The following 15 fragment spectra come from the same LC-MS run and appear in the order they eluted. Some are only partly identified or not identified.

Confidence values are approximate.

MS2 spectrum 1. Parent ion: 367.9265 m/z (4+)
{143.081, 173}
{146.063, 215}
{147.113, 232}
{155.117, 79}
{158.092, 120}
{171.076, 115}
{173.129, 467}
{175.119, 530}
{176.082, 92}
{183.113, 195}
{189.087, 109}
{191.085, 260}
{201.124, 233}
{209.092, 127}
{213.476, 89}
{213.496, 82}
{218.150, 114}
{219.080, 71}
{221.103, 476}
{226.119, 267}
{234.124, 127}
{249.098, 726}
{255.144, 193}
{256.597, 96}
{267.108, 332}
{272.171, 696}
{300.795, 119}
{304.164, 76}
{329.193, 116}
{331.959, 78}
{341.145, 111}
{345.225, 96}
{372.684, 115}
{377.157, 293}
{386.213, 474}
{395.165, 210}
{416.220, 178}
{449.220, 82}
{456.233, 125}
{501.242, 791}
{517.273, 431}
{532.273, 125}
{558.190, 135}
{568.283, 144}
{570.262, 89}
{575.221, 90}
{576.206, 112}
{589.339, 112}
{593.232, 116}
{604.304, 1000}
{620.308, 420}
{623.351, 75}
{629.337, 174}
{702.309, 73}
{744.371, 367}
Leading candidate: EHQESLDKDNPR as its M+1 isotope - 99%
Molecular formula: C59H94N20O24
Explained intensity: 45%
Neutral mass: 1467.677 Da (M+1 peak)
Annotation: 158.09 y1-NH3; 173.13 int SL-CO; 175.12 y1; 183.11 int SL-H2O; 201.12 int SL; 249.10 b2-H2O; 255.14 y2-NH3; 267.11 b2; 272.17 y2; 372.68 y6++; 377.16 b3-H2O; 386.21 y3; 395.17 b3; 501.24 y4; 593.23 b5-H2O; 629.34 y5

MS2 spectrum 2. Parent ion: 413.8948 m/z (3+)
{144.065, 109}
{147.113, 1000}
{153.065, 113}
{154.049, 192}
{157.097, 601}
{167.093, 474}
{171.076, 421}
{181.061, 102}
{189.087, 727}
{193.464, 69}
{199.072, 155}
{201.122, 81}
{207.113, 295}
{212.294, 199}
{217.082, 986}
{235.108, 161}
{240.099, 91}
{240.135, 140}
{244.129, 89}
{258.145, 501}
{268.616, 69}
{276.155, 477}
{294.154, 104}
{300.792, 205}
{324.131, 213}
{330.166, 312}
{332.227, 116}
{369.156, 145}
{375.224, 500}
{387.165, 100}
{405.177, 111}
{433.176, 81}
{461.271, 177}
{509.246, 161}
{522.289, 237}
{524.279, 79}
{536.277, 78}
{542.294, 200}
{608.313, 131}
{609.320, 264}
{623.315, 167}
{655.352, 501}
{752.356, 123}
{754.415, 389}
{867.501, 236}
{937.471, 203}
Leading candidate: GVSEIVH[Carbamidomethyl]EGKK - 75%; else anything else - 25%
Neutral mass: 1238.663 Da
Annotation: 147.11 y1; 157.10 b2; 244.13 b3; 330.17 int SEI; 332.23 y3; 461.27 y4; 509.25 int H[Carbamidomethyl]EGK; 542.29 y9++; 655.35 y5; 754.42 y6; 867.50 y7

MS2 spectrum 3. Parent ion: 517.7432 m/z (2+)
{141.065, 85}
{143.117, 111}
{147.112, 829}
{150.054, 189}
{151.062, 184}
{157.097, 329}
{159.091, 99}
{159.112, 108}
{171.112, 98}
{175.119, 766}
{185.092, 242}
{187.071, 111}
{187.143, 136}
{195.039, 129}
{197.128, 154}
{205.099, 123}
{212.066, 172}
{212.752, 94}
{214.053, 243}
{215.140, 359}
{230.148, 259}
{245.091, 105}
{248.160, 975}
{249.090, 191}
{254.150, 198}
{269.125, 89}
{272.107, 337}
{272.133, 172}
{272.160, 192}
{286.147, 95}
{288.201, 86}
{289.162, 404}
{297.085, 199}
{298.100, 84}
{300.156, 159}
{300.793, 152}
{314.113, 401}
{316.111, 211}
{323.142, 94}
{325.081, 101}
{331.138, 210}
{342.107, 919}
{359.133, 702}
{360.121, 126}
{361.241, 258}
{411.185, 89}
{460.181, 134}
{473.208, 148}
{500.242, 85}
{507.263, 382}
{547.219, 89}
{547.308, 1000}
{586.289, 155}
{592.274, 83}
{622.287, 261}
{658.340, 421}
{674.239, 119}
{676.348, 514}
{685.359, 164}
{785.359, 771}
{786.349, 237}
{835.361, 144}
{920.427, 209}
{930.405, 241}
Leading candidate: N[Ammonia-loss]NFEGEITK - 40%; else NN[Ammonia-loss]FEGEITK - 35%; else anything else - 25%
Same sequence; the site is what is uncertain.
Neutral mass: 1033.472 Da
Annotation (first sequence): 147.11 y1; 187.07 int EG; 187.14 int IT-CO; 195.04 b2-NH3; 197.13 int IT-H2O; 212.07 b2; 215.14 int IT; 230.15 y2-H2O; 248.16 y2; 298.10 int EGE-H2O; 300.16 int GEI; 316.11 int EGE; 331.14 a3; 342.11 b3-NH3; 359.13 b3; 361.24 y3; 547.31 y5; 658.34 y6-H2O; 674.24 b6; 676.35 y6; 920.43 y8-NH3

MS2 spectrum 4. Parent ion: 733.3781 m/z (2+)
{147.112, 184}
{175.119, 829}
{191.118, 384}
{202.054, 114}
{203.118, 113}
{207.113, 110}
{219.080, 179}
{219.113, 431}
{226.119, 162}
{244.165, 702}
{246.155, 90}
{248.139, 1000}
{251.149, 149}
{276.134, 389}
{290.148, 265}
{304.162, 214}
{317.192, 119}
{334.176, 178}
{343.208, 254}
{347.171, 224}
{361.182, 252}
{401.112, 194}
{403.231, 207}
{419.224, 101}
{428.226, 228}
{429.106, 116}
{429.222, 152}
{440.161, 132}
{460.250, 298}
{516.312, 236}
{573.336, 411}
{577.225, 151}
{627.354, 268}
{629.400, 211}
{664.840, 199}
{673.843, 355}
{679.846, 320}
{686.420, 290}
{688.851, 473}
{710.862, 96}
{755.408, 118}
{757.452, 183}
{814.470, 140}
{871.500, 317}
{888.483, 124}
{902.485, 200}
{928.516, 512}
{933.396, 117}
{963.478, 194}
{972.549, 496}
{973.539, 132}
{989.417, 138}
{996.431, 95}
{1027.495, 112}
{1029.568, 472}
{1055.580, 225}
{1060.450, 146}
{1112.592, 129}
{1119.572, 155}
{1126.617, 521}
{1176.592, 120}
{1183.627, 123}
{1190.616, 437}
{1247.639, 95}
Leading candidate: AFAM[Oxidation]TNQILVE[Carbamidomethyl]R - 30%; else [Carbamidomethyl]-AFAM[Oxidation]TNQILVER - 25%; else anything else - 45%
Same sequence; the site is what is uncertain.
Neutral mass: 1464.742 Da
Annotation (first sequence): 175.12 y1; 191.12 a2; 219.11 b2; 290.15 b3; 361.18 y2; 460.25 y3; 573.34 y4; 686.42 y5; 688.85 y11-H2O++; 814.47 y6; 928.52 y7; 1029.57 y8; 1176.59 y9; 1247.64 y10

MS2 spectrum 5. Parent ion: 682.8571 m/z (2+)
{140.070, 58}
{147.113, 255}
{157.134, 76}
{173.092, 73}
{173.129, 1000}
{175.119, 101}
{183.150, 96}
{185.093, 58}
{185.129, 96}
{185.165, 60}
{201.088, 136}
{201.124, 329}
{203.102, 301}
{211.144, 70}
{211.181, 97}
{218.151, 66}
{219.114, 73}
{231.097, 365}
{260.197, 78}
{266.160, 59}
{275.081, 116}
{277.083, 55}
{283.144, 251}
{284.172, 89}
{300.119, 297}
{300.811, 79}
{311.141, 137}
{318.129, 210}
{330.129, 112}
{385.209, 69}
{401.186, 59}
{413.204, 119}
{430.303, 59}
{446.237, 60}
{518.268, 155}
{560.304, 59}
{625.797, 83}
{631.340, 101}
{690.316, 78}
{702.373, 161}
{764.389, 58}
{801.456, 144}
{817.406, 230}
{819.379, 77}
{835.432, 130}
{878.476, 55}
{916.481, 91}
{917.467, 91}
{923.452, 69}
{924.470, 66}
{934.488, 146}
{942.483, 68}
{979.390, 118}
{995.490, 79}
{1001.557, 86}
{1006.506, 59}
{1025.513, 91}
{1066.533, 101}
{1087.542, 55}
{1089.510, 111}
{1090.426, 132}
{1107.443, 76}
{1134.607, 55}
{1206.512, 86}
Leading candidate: TESIVAATQW[Dioxidation]VK - 80%; else anything else - 20%
Neutral mass: 1363.700 Da
Annotation: 147.11 y1; 203.10 a2; 231.10 b2; 300.12 b3-H2O; 318.13 b3; 413.20 b4-H2O; 446.24 y3-H2O; 764.39 y6; 817.41 y7-H2O; 835.43 y7; 916.48 y8-H2O; 917.47 y8-NH3; 934.49 y8; 1134.61 y10

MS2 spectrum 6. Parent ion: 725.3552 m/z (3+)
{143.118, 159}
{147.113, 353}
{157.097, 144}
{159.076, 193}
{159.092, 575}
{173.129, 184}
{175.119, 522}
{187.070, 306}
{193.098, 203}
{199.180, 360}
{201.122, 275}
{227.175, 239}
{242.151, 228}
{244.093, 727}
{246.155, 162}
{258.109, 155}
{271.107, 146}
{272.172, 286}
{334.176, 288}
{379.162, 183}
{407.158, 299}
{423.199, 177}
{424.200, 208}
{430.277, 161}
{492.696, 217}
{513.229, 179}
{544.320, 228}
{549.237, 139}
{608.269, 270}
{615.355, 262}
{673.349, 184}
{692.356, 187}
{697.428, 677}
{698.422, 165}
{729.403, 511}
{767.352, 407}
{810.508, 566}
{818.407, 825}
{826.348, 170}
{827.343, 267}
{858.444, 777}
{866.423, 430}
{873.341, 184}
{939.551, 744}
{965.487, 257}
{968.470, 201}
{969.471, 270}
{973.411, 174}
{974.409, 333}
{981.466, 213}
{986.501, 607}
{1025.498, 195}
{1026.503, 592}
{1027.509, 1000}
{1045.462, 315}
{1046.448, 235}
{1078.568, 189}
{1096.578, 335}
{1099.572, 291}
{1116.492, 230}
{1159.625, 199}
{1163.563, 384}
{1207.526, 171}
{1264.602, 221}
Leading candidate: ISDQC[Carbamidomethyl]P[Oxidation]SSLAIQENANALAR - 70%; else anything else - 30%
Neutral mass: 2173.044 Da
Annotation: 173.13 a2; 175.12 y1; 201.12 b2; 246.16 y2; 430.28 y4; 544.32 y5; 615.36 y6; 729.40 y7; 858.44 y8; 873.34 b8-H2O; 969.47 y9-NH3; 986.50 y9; 1099.57 y10

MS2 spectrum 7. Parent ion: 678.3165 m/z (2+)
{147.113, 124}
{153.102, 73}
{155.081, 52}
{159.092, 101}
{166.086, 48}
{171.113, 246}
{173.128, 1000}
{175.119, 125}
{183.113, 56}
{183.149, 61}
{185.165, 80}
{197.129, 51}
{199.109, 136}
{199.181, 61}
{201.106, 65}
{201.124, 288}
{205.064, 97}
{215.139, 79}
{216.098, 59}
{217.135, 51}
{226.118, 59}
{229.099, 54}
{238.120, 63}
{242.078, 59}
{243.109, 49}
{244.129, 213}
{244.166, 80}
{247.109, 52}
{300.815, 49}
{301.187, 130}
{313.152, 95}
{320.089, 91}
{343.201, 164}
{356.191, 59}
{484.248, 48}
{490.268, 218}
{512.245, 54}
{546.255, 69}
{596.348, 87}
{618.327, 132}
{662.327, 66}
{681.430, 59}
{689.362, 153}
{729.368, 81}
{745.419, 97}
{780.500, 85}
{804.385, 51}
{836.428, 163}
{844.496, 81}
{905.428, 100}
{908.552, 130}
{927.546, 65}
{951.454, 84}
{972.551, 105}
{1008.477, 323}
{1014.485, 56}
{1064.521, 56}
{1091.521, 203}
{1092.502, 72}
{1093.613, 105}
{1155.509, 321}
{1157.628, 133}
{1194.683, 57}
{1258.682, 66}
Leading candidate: TVM[Oxidation]GDFAQFVD[Dehydrated]K - 90%
Molecular formula: C61H90N14O19S
Explained intensity: 51%
Neutral mass: 1354.618 Da
Annotation: 147.11 y1; 173.13 a2; 183.11 b2-H2O; 201.12 b2; 205.06 int M[Oxidation]G; 226.12 y2-H2O; 244.13 y2; 247.11 int VM[Oxidation]; 320.09 int M[Oxidation]GD; 343.20 y3; 490.27 y4; 618.33 y5; 689.36 y6; 836.43 y7; 951.45 y8; 1008.48 y9; 1091.52 y10-CH4SO; 1155.51 y10

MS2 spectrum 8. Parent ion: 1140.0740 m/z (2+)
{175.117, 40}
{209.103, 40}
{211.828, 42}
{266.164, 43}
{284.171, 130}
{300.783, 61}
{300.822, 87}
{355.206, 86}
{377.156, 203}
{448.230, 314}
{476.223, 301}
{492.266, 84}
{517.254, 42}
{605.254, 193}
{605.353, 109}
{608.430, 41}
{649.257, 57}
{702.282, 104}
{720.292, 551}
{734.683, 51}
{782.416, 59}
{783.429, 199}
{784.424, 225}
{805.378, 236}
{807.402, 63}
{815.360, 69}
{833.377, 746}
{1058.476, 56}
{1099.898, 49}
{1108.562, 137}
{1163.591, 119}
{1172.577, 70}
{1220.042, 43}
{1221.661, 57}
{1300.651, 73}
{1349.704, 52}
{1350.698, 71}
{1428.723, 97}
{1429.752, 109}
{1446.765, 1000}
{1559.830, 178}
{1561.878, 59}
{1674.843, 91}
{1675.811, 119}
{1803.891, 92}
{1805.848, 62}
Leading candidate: AAD[Dehydrated]HVEDLPGALSTLSDLHAHK - 85%; else anything else - 15%
Molecular formula: C99H155N29O33
Explained intensity: 71%
Neutral mass: 2278.133 Da
Annotation: 209.10 int HA; 284.17 y2; 355.21 y3; 377.16 b4; 448.23 a5; 476.22 b5; 492.27 y4; 605.35 y5; 702.28 b7-H2O; 720.29 b7; 805.38 a8; 807.40 y7; 815.36 b8-H2O; 833.38 b8; 1058.48 b11; 1108.56 y10; 1221.66 y11; 1349.70 y13; 1350.70 y13 M+1; 1429.75 y14-NH3; 1446.77 y14; 1559.83 y15; 1803.89 y17

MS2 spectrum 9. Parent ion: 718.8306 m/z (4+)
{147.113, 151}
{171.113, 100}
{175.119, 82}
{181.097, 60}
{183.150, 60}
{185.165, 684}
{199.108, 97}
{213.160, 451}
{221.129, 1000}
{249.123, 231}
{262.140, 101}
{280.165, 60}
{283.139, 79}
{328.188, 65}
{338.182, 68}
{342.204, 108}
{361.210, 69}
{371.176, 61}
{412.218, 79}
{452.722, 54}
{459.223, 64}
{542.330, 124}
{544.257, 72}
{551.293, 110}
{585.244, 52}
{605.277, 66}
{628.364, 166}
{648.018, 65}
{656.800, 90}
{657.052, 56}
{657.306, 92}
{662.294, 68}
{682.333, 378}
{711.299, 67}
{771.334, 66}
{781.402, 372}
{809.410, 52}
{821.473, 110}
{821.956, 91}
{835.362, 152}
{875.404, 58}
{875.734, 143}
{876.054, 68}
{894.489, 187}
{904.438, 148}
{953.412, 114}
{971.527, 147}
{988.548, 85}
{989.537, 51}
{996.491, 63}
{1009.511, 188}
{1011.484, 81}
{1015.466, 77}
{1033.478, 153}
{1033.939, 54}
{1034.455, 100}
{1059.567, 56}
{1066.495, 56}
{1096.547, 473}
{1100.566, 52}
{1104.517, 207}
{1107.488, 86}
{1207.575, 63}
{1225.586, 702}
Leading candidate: TFPTVNPSTGEVIC[Carbamidomethyl]QVAEGNKEDVDK with a calcium ion in place of two protons (+37.947 Da) (unlocalised) - 40%; else anything else - 60%
Neutral mass: 2871.293 Da
Annotation: 147.11 y1; 221.13 a2; 249.12 b2; 262.14 y2; 361.21 y3; 412.22 int PTVN; 452.72 y8++; 605.28 y5; 656.80 y24++++; 657.05 y24++++ M+1; 657.31 y24++++ M+2; 875.40 y24+++; 875.73 y24+++ M+1; 904.44 y8; 1015.47 y9-H2O; 1033.48 y9; 1104.52 y10

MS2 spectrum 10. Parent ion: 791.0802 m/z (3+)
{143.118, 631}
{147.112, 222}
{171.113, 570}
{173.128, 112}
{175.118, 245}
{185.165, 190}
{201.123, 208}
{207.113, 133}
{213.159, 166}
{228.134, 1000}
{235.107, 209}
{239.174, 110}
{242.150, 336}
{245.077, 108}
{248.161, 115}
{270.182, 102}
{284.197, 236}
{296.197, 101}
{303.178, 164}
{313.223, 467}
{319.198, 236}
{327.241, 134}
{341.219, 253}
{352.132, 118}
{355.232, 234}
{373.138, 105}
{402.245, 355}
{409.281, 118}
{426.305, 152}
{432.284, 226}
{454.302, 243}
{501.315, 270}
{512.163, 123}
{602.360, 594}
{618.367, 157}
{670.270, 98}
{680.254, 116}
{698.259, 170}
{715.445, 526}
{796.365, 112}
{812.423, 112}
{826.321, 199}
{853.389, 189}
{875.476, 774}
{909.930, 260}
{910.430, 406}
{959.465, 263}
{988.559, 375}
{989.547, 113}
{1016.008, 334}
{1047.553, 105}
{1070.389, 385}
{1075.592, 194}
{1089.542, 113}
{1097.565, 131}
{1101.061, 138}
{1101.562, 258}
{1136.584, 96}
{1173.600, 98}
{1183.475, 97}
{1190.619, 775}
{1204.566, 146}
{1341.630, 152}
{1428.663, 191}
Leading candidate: VAGLLVLNYSHDYNH[Carbamidomethyl]WLATK - 70%; else anything else - 30%
Neutral mass: 2370.219 Da
Annotation: 143.12 a2; 147.11 y1; 171.11 b2; 228.13 b3; 242.15 int AGL; 248.16 y2; 284.20 int GLL; 313.22 a4; 319.20 y3; 341.22 b4; 355.23 int AGLL; 426.31 a5; 432.28 y4; 454.30 b5; 618.37 y5; 796.37 y12++; 853.39 y13++; 909.93 y14++; 910.43 y14++ M+1; 959.47 y15++; 1016.01 y16++; 1089.54 y8; 1101.06 y18++; 1101.56 y18++ M+1; 1136.58 y19++; 1204.57 y9; 1341.63 y10; 1428.66 y11

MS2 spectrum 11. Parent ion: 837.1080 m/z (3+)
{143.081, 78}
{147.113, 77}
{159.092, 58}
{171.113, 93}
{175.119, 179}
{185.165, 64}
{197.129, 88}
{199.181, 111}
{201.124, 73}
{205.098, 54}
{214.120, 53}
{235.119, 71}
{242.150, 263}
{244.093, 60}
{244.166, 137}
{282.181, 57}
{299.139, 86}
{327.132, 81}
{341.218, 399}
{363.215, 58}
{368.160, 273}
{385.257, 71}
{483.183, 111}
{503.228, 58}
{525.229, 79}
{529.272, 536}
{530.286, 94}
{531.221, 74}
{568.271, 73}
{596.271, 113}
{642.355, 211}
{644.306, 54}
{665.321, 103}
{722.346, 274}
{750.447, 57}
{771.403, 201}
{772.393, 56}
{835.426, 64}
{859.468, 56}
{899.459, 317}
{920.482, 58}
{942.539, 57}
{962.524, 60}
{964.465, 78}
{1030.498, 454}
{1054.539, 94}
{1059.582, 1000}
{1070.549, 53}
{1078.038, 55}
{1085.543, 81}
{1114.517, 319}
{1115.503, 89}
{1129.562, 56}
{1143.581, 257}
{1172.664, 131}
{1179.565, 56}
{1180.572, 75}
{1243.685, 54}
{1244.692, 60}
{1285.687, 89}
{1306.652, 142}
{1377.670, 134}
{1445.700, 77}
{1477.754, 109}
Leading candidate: AAVLWEPHKPFTIEDIEVAPPK with a sodium ion in place of a proton (+21.982 Da) (unlocalised) - 40%; else anything else - 60%
Neutral mass: 2508.302 Da
Annotation: 143.08 b2; 147.11 y1; 159.09 W immonium; 171.11 y3++; 242.15 b3; 244.17 y2; 341.22 y3; 1054.54 b9; 1078.04 y18++

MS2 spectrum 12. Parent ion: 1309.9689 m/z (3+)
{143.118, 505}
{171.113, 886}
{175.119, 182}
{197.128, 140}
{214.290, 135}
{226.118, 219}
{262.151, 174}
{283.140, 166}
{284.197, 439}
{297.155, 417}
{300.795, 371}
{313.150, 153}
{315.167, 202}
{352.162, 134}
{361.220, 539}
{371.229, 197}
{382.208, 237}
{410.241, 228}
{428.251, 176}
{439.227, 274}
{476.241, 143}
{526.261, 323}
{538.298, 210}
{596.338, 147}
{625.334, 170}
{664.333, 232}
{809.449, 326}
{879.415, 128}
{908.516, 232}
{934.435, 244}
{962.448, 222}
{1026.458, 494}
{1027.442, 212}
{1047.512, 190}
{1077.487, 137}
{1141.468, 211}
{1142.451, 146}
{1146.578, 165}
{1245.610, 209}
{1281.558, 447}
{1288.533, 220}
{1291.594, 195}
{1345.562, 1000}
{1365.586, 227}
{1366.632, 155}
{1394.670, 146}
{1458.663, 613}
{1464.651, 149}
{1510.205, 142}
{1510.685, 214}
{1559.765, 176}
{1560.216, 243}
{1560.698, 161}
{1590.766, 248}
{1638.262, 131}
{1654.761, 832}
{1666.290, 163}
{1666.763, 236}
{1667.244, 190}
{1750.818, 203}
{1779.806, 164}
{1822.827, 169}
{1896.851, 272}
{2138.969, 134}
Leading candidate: AVLSGPAGGVVGYSATTYHLEGGQ[Deamidated]PVIGFDM[Oxidation]GGTSTDVSR - 80%; else AVLSGPAGGVVGYSATTYHLEGGQPVIGFDM[Oxidation]GGTSTDVSR as its M+1 isotope - 10%
Deamidation and a 13C precursor both add about 1 Da.
Neutral mass: 3926.885 Da
Annotation (first sequence): 143.12 a2; 171.11 b2; 175.12 y1; 197.13 int PV; 226.12 int GPA; 262.15 y2; 283.14 int GPAG; 284.20 b3; 313.15 int SGPA; 361.22 y3; 371.23 b4; 382.21 int PAGGV; 410.24 b5-H2O; 428.25 b5; 476.24 y4; 596.34 b7; 664.33 y6; 809.45 b10; 879.42 y9; 908.52 b11; 962.45 y10-CH4SO; 1026.46 y10; 1077.49 y11-CH4SO; 1141.47 y11; 1288.53 y12; 1345.56 y13; 1458.66 y14; 1510.69 y29++; 1560.22 y30++; 1590.77 y16-CH4SO; 1638.26 y32++; 1654.76 y16; 1666.76 y33++; 1750.82 y35++; 1822.83 y37++

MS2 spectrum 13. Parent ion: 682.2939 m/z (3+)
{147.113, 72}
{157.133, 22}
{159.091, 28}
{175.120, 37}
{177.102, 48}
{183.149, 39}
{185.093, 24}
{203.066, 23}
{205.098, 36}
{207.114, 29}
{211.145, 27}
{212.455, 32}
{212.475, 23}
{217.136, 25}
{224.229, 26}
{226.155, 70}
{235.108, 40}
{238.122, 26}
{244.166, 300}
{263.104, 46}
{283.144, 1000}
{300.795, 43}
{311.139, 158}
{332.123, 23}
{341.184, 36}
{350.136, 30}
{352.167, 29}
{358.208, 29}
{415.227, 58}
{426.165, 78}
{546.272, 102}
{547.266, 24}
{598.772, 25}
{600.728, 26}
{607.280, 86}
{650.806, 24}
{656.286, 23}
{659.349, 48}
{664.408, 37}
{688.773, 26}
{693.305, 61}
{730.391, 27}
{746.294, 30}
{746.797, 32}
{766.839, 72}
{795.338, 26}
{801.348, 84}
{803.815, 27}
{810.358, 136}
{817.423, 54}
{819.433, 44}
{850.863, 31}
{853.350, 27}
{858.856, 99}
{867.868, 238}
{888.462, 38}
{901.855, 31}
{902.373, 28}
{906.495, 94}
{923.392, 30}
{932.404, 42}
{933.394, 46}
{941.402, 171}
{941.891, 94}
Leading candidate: YFDSFGDLSSASAIMGNPK, carrying a calcium ion in place of two protons (+37.947 Da) at an undetermined site - 90%
Neutral mass: 2043.860 Da
Annotation: 147.11 y1; 177.10 int FG-CO; 203.07 int DS; 205.10 int FG; 207.11 int SF-CO; 226.16 y2-H2O; 235.11 int SF; 244.17 y2; 263.10 int FD; 283.14 a2; 311.14 b2; 332.12 int FDS-H2O; 341.18 y3-NH3; 350.14 int FDS; 358.21 y3; 415.23 y4; 426.17 b3; 546.27 y5; 656.29 y13-NH3++; 659.35 y6; 693.31 y14++; 730.39 y7; 766.84 y15++; 801.35 y16-H2O++; 810.36 y16++; 817.42 y8; 858.86 y17-H2O++; 867.87 y17++; 888.46 y9; 932.40 y18-H2O++; 941.40 y18++

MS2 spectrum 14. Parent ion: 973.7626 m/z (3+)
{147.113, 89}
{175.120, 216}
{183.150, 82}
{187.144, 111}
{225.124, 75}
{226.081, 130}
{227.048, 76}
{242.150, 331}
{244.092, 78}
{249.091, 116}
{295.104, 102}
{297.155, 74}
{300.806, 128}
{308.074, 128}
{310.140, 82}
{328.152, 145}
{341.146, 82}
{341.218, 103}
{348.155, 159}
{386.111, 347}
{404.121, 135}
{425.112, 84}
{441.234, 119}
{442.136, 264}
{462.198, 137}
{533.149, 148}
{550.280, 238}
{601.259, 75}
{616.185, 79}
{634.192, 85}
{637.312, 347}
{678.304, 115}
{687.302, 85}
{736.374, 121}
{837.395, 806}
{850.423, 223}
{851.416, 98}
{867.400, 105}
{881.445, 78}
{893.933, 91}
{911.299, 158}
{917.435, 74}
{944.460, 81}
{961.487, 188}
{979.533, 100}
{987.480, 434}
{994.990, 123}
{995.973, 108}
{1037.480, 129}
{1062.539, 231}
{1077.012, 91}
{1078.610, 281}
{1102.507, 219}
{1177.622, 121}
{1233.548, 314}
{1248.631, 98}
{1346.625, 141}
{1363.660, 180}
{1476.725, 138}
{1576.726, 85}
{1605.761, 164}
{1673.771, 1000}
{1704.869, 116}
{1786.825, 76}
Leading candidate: ENC[Carbamidomethyl]M[Oxidation]TNYTTIPTEIMDHNVSPFMR as its M+2 isotope - 99%
Molecular formula: C122H189N33O42S4
Explained intensity: 58%
Neutral mass: 2918.266 Da (M+2 peak)
Annotation: 175.12 y1; 226.08 b2-H2O; 244.09 b2; 249.09 int M[Oxidation]T; 308.07 int C[Carbamidomethyl]M[Oxidation]; 310.14 int PTE-H2O; 328.15 int PTE; 386.11 b3-H2O; 404.12 b3; 441.23 int IPTE; 533.15 b4-H2O; 550.28 y4; 634.19 b5-H2O; 637.31 y5; 687.30 int PTEIMD; 736.37 y6; 837.40 y14++; 850.42 y7; 893.93 y15++; 911.30 b7-H2O; 944.46 y16++; 987.48 y8; 994.99 y17++; 1102.51 y9; 1233.55 y10; 1346.63 y11; 1576.73 y13; 1673.77 y14

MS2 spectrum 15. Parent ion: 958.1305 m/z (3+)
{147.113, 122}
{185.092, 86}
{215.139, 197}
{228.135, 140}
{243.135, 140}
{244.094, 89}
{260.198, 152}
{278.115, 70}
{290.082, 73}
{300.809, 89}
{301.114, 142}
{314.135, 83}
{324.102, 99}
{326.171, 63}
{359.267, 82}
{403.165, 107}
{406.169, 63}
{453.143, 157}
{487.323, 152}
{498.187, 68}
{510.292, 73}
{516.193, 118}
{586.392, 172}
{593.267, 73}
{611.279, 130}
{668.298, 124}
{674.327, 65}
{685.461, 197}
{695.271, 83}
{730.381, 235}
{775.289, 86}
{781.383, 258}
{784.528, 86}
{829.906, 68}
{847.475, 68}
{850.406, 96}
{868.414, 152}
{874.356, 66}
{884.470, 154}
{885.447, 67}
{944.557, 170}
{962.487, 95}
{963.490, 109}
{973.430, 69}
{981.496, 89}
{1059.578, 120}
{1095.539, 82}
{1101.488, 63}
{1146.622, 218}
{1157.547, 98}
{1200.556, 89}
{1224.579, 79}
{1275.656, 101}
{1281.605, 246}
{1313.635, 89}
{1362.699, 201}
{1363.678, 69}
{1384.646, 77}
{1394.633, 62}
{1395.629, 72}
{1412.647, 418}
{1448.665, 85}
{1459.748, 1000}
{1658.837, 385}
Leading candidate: GHDSTLGLSLNEGMPSESDC[Carbamidomethyl]VVVQVLK as its M+1 isotope - 99%
Molecular formula: C120H199N33O44S2
Explained intensity: 69%
Neutral mass: 2871.370 Da (M+1 peak)
Annotation: 147.11 y1; 185.09 int PS; 215.14 int TL; 228.14 int LN; 244.09 int NE; 260.20 y2; 301.11 int NEG; 314.14 int PSE; 359.27 y3; 487.32 y4; 498.19 b5; 516.19 int PSESD; 586.39 y5; 593.27 b6-H2O; 611.28 b6; 668.30 b7; 685.46 y6; 730.38 y13++; 781.38 b8; 784.53 y7; 850.41 b9-H2O; 868.41 b9; 944.56 y8; 963.49 b10-H2O; 981.50 b10; 1059.58 y9; 1095.54 b11; 1146.62 y10; 1224.58 b12; 1275.66 y11; 1281.61 b13; 1362.70 y12; 1384.65 a14; 1394.63 b14-H2O; 1395.63 b14-NH3; 1412.65 b14; 1459.75 y13

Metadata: In terms of species, the sample is from Rattus norvegicus. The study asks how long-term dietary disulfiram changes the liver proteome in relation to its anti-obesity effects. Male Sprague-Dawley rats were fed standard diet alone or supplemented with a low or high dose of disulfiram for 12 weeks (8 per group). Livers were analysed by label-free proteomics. Sample details: strain: Sprague-Dawley; material: liver; treatment: none (standard diet alone); dose: 0 mg/kg body weight; medium: standard diet; time: 12 weeks. Digest: trypsin. For these measurements the instrument was Q Exactive and fragmentation was done by HCD.